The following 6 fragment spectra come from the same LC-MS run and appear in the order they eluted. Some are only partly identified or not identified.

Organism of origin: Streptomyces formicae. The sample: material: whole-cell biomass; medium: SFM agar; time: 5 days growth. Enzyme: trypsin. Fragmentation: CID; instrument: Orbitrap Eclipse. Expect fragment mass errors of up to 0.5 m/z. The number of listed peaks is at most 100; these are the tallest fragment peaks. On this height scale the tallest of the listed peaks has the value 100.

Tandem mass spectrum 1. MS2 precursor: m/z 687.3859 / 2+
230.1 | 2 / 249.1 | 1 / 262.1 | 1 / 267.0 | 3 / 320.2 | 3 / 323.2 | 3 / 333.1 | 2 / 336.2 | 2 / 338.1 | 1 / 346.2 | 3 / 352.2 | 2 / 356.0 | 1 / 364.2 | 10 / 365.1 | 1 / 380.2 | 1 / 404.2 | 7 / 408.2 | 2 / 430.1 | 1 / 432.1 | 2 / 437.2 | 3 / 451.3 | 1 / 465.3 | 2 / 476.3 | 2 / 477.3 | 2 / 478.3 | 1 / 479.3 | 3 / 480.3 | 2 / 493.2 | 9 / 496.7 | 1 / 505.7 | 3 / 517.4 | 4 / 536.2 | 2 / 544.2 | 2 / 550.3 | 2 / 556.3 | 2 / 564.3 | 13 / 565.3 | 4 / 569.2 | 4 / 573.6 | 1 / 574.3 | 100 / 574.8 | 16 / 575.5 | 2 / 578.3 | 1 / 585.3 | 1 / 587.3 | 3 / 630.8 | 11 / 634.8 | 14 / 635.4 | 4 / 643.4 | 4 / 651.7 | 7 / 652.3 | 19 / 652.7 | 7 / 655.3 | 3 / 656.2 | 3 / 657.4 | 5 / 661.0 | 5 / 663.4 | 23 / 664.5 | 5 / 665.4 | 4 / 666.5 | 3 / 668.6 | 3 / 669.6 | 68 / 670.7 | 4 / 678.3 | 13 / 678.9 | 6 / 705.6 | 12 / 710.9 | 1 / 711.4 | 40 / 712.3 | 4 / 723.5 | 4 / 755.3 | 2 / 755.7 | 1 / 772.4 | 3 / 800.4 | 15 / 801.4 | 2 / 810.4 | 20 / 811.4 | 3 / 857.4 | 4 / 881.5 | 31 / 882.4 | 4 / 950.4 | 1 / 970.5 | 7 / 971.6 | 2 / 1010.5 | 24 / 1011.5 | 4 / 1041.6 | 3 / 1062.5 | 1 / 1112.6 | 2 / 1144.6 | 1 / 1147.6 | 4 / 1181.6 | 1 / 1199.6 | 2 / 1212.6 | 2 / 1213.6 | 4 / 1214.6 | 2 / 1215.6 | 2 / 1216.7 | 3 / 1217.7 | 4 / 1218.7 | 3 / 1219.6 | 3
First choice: LLHEAVHGIAASR, probability 0.99
Modified residues: none; Intensity explained: 58%
Annotation:
- y2, 262.1
- y3, 333.1
- y4, 404.2
- y5, 517.4
- y6, 574.3
- y7, 711.4
- y8, 810.4
- y9, 881.5
- y10, 1010.5
- y11, 1147.6
- y12^2, 630.8
- b3, 364.2
- b4, 493.2
- b5, 564.3
- b6, 663.4
- b7, 800.4
- b8, 857.4
- b9, 970.5
- b10, 1041.6
- b11, 1112.6
- b12, 1199.6
- y6-18, 556.3
- b3-18, 346.2
- a3, 336.2
- a4, 465.3
- a5, 536.2
- a7, 772.4
- precursor-18^2, 678.3
- b3+i, 365.1
- b5+i, 565.3
- b6+i, 664.5
- y7+i, 712.3
- b7+i, 801.4
- y8+i, 811.4
- y9+i, 882.4
- b9+i, 971.6
- y10+i, 1011.5

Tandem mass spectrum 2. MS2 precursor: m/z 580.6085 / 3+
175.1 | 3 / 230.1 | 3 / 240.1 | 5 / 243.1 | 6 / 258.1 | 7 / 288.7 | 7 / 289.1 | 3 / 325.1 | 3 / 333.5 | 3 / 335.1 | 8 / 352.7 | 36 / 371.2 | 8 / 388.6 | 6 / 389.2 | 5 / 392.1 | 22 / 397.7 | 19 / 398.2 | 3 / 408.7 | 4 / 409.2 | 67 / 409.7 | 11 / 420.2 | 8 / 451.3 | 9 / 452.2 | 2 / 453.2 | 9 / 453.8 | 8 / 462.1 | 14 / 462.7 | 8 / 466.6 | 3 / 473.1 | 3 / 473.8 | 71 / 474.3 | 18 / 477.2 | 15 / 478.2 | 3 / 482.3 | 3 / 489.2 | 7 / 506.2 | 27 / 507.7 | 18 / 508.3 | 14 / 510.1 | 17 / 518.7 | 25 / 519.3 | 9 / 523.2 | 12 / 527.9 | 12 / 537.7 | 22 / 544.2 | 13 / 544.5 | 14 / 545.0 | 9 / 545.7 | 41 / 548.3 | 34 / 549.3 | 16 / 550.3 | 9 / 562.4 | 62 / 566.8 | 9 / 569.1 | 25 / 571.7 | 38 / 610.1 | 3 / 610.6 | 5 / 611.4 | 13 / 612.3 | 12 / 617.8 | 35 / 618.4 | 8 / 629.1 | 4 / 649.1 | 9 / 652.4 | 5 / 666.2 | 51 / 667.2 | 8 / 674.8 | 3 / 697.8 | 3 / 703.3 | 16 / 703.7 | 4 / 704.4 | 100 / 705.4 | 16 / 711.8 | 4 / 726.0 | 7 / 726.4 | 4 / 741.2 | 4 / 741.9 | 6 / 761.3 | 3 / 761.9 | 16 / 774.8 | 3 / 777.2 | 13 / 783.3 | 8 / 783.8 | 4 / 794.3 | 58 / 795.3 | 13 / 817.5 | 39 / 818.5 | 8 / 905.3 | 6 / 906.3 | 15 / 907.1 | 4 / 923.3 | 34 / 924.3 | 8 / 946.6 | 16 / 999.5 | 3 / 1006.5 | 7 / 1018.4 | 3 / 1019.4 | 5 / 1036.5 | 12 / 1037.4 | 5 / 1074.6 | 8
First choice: [+304.2071]-N[+0.9840]GVQIEQC[+57.0215]NGC[+57.0215]R, probability 0.98
Modified residues: a TMTpro tag on the N-terminus, deamidation on N1, carbamidomethylation on C8 and carbamidomethylation on C11; Intensity explained: 55%; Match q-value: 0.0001
Annotation:
- y1, 175.1
- y2, 335.1
- y3, 392.1
- y4, 506.2
- y5, 666.2
- y6, 794.3
- y6^2, 397.7
- y7, 923.3
- y7^2, 462.1
- y8, 1036.5
- y8^2, 518.7
- b1, 420.2
- b2, 477.2
- b4, 704.4
- b4^2, 352.7
- b5, 817.5
- b6, 946.6
- b6^2, 473.8
- b7, 1074.6
- b7^2, 537.7
- b8^2, 617.8
- b10^2, 703.3
- b11^2, 783.3
- y4-17, 489.2
- y6-17, 777.2
- y7-18, 905.3
- y7-17, 906.3
- y7-18^2, 453.2
- a3, 548.3
- b2+i, 478.2
- y5+i, 667.2
- b4+i, 705.4
- y6+i, 795.3
- b5+i, 818.5
- y7-17+i, 907.1
- y7+i, 924.3
- y8+i, 1037.4

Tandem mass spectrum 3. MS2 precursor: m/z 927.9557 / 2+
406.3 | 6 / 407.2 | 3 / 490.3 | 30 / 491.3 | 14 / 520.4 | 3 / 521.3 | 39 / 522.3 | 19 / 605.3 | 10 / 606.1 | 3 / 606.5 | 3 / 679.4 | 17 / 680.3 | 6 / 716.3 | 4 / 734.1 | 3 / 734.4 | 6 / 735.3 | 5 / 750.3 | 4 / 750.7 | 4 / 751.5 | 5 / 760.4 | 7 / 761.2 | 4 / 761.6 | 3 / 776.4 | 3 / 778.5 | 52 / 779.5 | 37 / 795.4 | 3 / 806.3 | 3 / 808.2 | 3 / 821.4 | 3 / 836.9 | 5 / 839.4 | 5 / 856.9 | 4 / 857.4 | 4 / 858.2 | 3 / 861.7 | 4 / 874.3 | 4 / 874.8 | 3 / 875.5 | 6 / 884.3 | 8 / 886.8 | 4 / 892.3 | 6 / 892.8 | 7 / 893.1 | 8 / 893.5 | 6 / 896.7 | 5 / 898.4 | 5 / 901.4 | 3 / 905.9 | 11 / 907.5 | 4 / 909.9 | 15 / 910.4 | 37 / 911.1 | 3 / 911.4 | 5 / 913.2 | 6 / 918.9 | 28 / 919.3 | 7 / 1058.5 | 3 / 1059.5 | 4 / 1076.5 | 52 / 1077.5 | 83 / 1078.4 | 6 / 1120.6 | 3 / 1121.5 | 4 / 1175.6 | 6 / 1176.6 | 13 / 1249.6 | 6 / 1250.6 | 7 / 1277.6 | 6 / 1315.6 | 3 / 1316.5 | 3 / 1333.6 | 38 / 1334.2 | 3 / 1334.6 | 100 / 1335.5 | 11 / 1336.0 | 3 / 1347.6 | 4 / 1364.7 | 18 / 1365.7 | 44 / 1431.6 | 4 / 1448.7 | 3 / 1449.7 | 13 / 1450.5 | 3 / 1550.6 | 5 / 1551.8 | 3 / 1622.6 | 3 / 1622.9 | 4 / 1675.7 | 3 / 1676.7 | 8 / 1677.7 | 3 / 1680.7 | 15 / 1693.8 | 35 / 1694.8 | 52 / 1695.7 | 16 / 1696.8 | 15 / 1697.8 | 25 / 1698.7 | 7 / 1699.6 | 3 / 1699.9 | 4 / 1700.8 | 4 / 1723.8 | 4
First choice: [+304.2071]-TDGTVPSSAEDSVER with an M+1 precursor, probability 0.99
Modified residues: a TMTpro tag on the N-terminus; Intensity explained: 30%; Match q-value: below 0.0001
Annotation:
- y4, 490.3
- y5, 605.3
- y6, 734.4
- y8, 892.3
- y10, 1076.5
- y11, 1175.6
- y13, 1333.6
- y14, 1448.7
- b1, 406.3
- b2, 521.3
- b4, 679.4
- b5, 778.5
- b6, 875.5
- b9, 1120.6
- b10, 1249.6
- b11, 1364.7
- y6-18, 716.3
- y8-18, 874.3
- y10-18, 1058.5
- y10-17, 1059.5
- y13-18, 1315.6
- y14-17, 1431.6
- b5-18, 760.4
- b6-18, 857.4
- a5, 750.3
- y5+i, 606.1
- b4+i, 680.3
- b5-18+i, 761.2
- y13-18+i, 1316.5

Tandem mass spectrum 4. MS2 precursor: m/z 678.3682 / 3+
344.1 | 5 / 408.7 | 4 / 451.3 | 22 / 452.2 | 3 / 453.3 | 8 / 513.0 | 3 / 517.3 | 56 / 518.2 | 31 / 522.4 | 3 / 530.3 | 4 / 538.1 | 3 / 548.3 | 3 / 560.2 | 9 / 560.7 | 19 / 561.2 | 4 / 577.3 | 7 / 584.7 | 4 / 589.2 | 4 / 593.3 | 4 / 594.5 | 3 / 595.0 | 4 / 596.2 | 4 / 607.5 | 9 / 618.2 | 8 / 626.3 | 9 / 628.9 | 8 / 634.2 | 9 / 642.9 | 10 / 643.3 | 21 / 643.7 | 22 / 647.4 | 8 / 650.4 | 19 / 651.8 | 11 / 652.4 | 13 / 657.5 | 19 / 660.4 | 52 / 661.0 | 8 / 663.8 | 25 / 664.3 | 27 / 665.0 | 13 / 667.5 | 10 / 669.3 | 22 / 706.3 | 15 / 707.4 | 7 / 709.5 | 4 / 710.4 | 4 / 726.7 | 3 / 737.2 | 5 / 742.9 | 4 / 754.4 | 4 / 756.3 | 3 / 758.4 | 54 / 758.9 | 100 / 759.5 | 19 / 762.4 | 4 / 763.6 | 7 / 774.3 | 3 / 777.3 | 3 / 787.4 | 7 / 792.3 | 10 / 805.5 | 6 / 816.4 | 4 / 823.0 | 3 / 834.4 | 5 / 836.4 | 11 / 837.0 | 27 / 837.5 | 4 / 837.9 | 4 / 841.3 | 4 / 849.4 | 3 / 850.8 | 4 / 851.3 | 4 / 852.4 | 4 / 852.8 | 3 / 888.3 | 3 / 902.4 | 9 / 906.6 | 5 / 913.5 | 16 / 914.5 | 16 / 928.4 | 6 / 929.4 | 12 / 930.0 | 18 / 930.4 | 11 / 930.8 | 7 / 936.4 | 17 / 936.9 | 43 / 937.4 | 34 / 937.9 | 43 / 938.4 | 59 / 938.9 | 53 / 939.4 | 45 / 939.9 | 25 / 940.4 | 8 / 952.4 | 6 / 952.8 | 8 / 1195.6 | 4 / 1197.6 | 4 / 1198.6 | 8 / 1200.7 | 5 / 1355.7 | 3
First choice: [+304.2071]-GGGTEVTGRPLADGVWR with an M+1 precursor, probability 0.80
Annotation:
- y4, 517.3
- y7, 816.4
- y8, 913.5
- y12^2, 664.3
- b4, 577.3
- b5, 706.3
- b6, 805.5
- b7, 906.6
- b9^2, 560.7
- b13^2, 758.9
- b16^2, 930.0
- b10-18, 1198.6
- b15^2 or y16^2, 836.4
- b5+i, 707.4

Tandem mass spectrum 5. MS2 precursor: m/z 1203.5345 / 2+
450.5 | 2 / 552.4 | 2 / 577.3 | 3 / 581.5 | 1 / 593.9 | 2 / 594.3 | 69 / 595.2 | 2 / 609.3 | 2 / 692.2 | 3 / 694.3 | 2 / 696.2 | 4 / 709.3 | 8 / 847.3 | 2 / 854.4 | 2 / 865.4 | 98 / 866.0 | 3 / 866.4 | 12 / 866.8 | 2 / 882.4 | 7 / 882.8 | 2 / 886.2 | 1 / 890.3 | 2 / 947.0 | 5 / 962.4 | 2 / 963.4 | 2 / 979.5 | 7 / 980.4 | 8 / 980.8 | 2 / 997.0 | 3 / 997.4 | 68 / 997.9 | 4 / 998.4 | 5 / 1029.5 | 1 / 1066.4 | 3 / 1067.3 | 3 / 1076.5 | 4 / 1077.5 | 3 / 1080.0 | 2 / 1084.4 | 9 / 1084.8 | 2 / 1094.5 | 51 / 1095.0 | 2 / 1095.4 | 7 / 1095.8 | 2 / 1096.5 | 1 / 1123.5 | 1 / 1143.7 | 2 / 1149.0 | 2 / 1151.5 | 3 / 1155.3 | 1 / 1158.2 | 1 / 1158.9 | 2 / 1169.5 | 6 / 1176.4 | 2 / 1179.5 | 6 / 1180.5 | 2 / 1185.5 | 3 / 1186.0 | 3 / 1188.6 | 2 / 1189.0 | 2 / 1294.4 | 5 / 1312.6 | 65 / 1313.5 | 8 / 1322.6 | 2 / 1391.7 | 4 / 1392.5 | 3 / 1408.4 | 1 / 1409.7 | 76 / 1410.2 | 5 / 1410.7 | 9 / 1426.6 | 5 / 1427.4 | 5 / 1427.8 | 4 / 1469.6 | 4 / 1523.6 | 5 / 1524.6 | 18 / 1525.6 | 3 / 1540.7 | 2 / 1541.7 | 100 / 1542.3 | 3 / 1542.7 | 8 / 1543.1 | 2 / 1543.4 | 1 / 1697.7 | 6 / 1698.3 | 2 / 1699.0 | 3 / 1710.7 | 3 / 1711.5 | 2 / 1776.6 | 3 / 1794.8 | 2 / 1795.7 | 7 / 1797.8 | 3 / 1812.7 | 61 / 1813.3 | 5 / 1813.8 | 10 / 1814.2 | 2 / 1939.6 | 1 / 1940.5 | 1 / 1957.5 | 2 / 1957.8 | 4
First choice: [+304.2071]-GSC[+57.0215]SWDSLDNN[+0.9840]GVDGSQFR, probability 0.98
Modified residues: a TMTpro tag on the N-terminus, carbamidomethylation on C3 and deamidation on N11; Intensity explained: 79%; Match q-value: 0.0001
Annotation:
- y5, 594.3
- y6, 709.3
- y8, 865.4
- y9, 980.4
- y10, 1094.5
- y13, 1409.7
- y14, 1524.6
- y15, 1710.7
- y16, 1797.8
- y17, 1957.8
- b3, 609.3
- b4, 696.2
- b5, 882.4
- b6, 997.4
- b7, 1084.4
- b9, 1312.6
- b10, 1426.6
- b11, 1541.7
- b13, 1697.7
- b14, 1812.7
- y5-17, 577.3
- y9-17, 963.4
- y10-18, 1076.5
- y13-18, 1391.7
- b7-18, 1066.4
- b8-18, 1179.5
- b11-18, 1523.6
- b14-18, 1794.8
- b14-17, 1795.7
- a5, 854.4
- a8, 1169.5
- y5+i, 595.2
- b7-18+i, 1067.3
- b8-18+i, 1180.5
- b9+i, 1313.5
- y14+i, 1525.6
- y15+i, 1711.5

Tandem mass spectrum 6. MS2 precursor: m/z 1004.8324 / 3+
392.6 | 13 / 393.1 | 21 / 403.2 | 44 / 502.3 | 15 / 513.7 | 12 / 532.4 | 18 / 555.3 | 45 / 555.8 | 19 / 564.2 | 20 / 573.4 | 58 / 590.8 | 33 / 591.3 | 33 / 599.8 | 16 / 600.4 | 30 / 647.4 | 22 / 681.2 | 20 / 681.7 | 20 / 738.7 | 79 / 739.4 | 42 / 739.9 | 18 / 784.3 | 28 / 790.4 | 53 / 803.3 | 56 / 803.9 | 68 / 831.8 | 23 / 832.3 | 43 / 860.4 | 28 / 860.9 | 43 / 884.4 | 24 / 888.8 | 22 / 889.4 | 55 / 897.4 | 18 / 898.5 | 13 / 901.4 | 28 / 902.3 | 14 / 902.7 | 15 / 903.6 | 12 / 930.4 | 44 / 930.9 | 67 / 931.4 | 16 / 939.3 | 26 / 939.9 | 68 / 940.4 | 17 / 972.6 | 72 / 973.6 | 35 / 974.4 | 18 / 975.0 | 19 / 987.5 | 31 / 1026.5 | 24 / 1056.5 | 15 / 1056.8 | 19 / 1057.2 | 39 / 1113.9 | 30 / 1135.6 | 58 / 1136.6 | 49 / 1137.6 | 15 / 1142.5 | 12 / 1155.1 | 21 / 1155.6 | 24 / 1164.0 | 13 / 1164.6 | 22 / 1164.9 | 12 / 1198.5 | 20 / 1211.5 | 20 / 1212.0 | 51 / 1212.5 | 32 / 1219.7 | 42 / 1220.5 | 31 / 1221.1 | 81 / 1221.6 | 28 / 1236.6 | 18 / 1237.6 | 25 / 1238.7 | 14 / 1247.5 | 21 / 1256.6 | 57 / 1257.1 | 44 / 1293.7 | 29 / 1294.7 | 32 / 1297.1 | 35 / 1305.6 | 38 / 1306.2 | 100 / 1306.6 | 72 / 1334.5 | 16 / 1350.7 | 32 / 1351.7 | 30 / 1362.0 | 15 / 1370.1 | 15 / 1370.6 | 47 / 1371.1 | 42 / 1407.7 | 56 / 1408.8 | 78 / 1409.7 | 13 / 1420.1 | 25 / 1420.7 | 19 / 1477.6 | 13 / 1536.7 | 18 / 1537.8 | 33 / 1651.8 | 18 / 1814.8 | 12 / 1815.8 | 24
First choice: [+304.2071]-QVN[+0.9840]HIETAYDEGGGTYANTIAVEVR, probability 0.80; or [+304.2071]-Q[+0.9840]VNHIETAYDEGGGTYANTIAVEVR, probability 0.20
Annotation for the leading candidate:
- y3, 403.2
- y4, 502.3
- y5, 573.4
- y8, 901.4
- y9, 972.6
- y10, 1135.6
- y11, 1236.6
- y12, 1293.7
- y13, 1350.7
- y14, 1407.7
- y15, 1536.7
- y16, 1651.8
- y17, 1814.8
- b2, 532.4
- b4, 784.3
- b5, 897.4
- b6, 1026.5
- b6^2, 513.7
- b7^2, 564.2
- b8, 1198.5
- b8^2, 599.8
- b10^2, 739.4
- b11^2, 803.9
- b12^2, 832.3
- b13^2, 860.4
- b14^2, 889.4
- b15^2, 939.9
- b17^2, 1056.8
- b18^2, 1113.9
- b19^2, 1164.0
- b20^2, 1221.1
- b21^2, 1256.6
- b22^2, 1305.6
- b23^2, 1370.6
- b24^2, 1420.1
- b19-18^2, 1155.1
- b3 or y12^2, 647.4
- b5+i, 898.5
- y8+i, 902.3
- y9+i, 973.6
- y10+i, 1136.6
- y13+i, 1351.7